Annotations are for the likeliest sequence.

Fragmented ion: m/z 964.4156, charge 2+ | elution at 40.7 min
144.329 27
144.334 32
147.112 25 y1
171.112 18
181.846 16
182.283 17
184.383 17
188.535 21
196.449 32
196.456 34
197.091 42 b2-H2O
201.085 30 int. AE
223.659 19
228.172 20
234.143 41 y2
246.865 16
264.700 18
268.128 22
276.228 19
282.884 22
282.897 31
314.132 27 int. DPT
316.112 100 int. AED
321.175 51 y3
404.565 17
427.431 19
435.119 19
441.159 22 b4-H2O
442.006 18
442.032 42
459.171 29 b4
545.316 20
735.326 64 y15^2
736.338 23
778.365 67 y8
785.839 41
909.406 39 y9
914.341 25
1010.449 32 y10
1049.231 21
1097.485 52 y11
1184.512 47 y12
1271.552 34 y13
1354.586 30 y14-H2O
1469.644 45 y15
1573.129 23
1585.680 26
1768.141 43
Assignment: [Acetyl]-TAEDPTSSSTMSNNAASSK [near certain, 99%]
PTMs: acetylation on the N-terminus; Mass error: +2.8 ppm; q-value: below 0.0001; Order not shown by the fragments: T1-D4, P5-T6, S12-A16

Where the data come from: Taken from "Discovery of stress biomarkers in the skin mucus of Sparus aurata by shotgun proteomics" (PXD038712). The sample was sourced from Sparus aurata. The sample: material: skin mucus; treatment: repeated net-handling. Protease for the digest: trypsin. The peptides were measured on Q Exactive.